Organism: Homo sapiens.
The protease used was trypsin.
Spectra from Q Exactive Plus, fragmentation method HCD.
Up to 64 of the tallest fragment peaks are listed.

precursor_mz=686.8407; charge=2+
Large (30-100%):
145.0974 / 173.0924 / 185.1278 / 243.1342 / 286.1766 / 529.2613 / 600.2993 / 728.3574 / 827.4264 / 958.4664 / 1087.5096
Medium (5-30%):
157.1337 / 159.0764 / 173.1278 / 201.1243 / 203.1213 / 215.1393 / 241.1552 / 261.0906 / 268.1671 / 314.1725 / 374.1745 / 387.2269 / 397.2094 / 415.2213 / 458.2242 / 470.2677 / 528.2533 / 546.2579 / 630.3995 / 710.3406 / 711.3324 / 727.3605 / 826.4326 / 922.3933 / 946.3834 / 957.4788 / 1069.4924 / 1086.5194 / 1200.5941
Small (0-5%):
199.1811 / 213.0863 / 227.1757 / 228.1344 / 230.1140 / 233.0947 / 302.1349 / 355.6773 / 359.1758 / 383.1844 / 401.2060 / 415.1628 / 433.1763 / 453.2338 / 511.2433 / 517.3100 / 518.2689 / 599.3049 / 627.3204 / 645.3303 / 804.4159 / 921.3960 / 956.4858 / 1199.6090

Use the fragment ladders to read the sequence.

A precursor at m/z 686.8407 with charge 2+ means a neutral mass of 1371.667 Da.

Series: y; read from: C-terminus; start: water plus a proton (19.018):
y1 185.1278: +166.1100 = R(+10.01)
y3 401.2060: +216.0782 = a gap that may be C + L/I, or D + T, or E + S (this step gives no order)
y4 458.2242: +57.0182 = G
y5 529.2613: +71.0371 = A
y6 600.2993: +71.0380 = A
y7 728.3574: +128.0581 = Q
y8 827.4264: +99.0690 = V
y9 958.4664: +131.0400 = M
y10 1087.5096: +129.0432 = E
y11 1200.5941: +113.0845 = L/I
From the last y ion to the intact peptide (MH+): 172.08 = a gap that may be A + T (this step gives no order)

Reading the b ions from the N-terminus, with a proton (1.007) as the start:
b2 173.0924: +172.0851 = a gap that may be A + T (this step gives no order)
b3 286.1766: +113.0842 = L/I
b4 415.2213: +129.0447 = E
b5 546.2579: +131.0366 = M
b6 645.3303: +99.0724 = V

That gives (172.0851 Da)LEMVQAAG(216.0782 Da)R[+10.0083]; these steps do not settle the rest. L = Leu or Ile.

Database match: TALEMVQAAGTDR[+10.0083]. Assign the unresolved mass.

The gap of 172.0851 is TA, calculated 172.085.
The gap of 216.0782 is TD, calculated 216.075.
Calculated mass 1371.669 Da; observed 1371.667 Da.

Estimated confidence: 99%
Labelled peaks:
mz,ion
145.0974,a(2)
159.0764,internal GT
173.0924,b(2)
185.1278,y(1)
215.1393,internal LE-CO
228.1344,internal VQ
230.1140,internal AGT
233.0947,internal EM-CO
243.1342,internal LE
261.0906,internal EM
268.1671,b(3)-H2O
286.1766,b(3)
314.1725,internal ALE
355.6773,y(7)-H2O^2
359.1758,internal MVQ
374.1745,internal LEM
387.2269,a(4)
397.2094,b(4)-H2O
401.2060,y(3)
415.2213,b(4)
458.2242,y(4)
518.2689,a(5)
528.2533,b(5)-H2O
529.2613,y(5)
546.2579,b(5)
600.2993,y(6)
627.3204,b(6)-H2O
645.3303,b(6)
710.3406,y(7)-H2O
711.3324,y(7)-NH3
728.3574,y(7)
827.4264,y(8)
958.4664,y(9)
1069.4924,y(10)-H2O
1087.5096,y(10)
1200.5941,y(11)